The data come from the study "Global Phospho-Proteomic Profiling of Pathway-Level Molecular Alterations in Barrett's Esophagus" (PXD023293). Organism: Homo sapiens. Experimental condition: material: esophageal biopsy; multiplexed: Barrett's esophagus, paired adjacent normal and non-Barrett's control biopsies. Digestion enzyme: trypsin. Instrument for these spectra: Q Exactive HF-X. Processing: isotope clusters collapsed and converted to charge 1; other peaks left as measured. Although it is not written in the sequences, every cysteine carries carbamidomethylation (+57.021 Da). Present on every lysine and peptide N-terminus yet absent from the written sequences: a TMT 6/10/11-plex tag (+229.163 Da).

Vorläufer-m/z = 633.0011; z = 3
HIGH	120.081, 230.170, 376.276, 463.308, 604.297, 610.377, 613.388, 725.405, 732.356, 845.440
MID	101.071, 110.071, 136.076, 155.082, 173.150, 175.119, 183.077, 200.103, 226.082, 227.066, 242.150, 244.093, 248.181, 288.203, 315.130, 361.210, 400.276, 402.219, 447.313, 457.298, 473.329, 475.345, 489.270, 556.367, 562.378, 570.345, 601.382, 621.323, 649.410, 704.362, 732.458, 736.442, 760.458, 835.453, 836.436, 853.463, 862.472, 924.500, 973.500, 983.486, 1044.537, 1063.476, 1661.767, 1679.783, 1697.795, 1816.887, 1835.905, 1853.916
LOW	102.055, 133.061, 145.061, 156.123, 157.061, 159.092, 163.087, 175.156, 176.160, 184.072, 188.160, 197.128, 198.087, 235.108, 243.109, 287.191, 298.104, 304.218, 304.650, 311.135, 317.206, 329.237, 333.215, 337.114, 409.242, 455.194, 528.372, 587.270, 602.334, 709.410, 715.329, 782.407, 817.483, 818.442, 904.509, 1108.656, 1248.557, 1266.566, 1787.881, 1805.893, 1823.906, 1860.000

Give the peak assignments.
y_1 +K = 376.28; y_2 +S = 463.31; y_3 +F = 610.38; y_4 +D = 725.41; y_5 +Q = 853.46; y_6 +A = 924.50; b_1 +M = 361.21; b_2 +Q = 489.27; b_3 +D = 604.30; b_4 +Q = 732.36; b_5 +L = 845.44; b_6 +Q = 973.50; b_7 +A = 1044.54; y_5-H2O = 835.45; y_5-NH3 = 836.44; b_3-NH3 = 587.27; b_4-NH3 = 715.33; a_1 = 333.22; a_4 = 704.36; int QA = 200.10; int FS = 235.11; int QL = 242.15; int QD = 244.09; int AQD = 315.13; immonium Q = 101.07; immonium F = 120.08; whole tag = 230.17

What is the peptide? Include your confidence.
MQDQLQAQDFSK, probability 99%

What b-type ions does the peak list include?
b1, b2, b3, b4, b5, b6 and b7.

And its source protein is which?
EH domain-containing protein 3 (EHD3, Q9NZN3), residues 359 to 370.

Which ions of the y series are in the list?
y1, y2, y3, y4, y5 and y6.